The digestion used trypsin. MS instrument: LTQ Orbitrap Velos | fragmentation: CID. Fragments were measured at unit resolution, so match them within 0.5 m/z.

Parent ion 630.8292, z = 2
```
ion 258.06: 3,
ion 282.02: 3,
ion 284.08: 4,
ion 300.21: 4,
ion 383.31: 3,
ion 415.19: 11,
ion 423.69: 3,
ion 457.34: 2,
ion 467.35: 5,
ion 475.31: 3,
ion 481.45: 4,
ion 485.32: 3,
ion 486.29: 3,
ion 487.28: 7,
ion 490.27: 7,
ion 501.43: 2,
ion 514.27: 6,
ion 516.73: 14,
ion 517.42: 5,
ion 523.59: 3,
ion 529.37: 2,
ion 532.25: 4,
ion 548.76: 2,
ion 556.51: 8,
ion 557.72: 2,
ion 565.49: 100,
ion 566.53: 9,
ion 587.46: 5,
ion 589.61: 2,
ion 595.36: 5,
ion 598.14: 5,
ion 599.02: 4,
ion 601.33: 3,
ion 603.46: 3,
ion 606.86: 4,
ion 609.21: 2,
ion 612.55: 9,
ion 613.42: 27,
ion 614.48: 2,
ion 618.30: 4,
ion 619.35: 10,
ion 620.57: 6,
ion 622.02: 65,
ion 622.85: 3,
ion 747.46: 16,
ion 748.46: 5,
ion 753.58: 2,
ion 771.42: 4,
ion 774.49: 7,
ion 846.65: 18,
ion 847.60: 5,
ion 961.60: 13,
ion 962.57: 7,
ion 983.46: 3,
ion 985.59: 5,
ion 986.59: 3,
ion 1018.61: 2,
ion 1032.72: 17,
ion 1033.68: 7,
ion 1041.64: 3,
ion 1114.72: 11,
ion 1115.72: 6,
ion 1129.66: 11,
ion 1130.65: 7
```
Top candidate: MPADVKETLEK - very high, 99%
PTMs: none
Calculated monoisotopic mass: 1259.6431 Da
Precursor mass error: +0.6 ppm
Share of listed intensity explained: 67%
Bond coverage: 9 of 10
Marked peaks:
```
ion 258.06: 3 "unassigned",
ion 282.02: 3 "unassigned",
ion 284.08: 4 "unassigned",
ion 300.21: 4 "b3",
ion 383.31: 3 "unassigned",
ion 415.19: 11 "b4",
ion 423.69: 3 "unassigned",
ion 457.34: 2 "unassigned",
ion 467.35: 5 "unassigned",
ion 475.31: 3 "unassigned",
ion 481.45: 4 "unassigned",
ion 485.32: 3 "unassigned",
ion 486.29: 3 "a5",
ion 487.28: 7 "unassigned",
ion 490.27: 7 "y4",
ion 501.43: 2 "unassigned",
ion 514.27: 6 "b5",
ion 516.73: 14 "y9^2",
ion 517.42: 5 "unassigned",
ion 523.59: 3 "unassigned",
ion 529.37: 2 "unassigned",
ion 532.25: 4 "unassigned",
ion 548.76: 2 "unassigned",
ion 556.51: 8 "unassigned",
ion 557.72: 2 "unassigned",
ion 565.49: 100 "y10^2",
ion 566.53: 9 "unassigned",
ion 587.46: 5 "unassigned",
ion 589.61: 2 "unassigned",
ion 595.36: 5 "unassigned",
ion 598.14: 5 "unassigned",
ion 599.02: 4 "unassigned",
ion 601.33: 3 "y5-H2O",
ion 603.46: 3 "unassigned",
ion 606.86: 4 "unassigned",
ion 609.21: 2 "unassigned",
ion 612.55: 9 "unassigned",
ion 613.42: 27 "unassigned",
ion 614.48: 2 "unassigned",
ion 618.30: 4 "unassigned",
ion 619.35: 10 "y5",
ion 620.57: 6 "unassigned",
ion 622.02: 65 "precursor-H2O^2",
ion 622.85: 3 "unassigned",
ion 747.46: 16 "y6",
ion 748.46: 5 "y6 13C",
ion 753.58: 2 "unassigned",
ion 771.42: 4 "b7",
ion 774.49: 7 "unassigned",
ion 846.65: 18 "y7",
ion 847.60: 5 "y7 13C",
ion 961.60: 13 "y8",
ion 962.57: 7 "y8 13C",
ion 983.46: 3 "unassigned",
ion 985.59: 5 "b9",
ion 986.59: 3 "b9 13C",
ion 1018.61: 2 "unassigned",
ion 1032.72: 17 "y9",
ion 1033.68: 7 "y9 13C",
ion 1041.64: 3 "unassigned",
ion 1114.72: 11 "b10",
ion 1115.72: 6 "b10 13C",
ion 1129.66: 11 "y10",
ion 1130.65: 7 "y10 13C"
```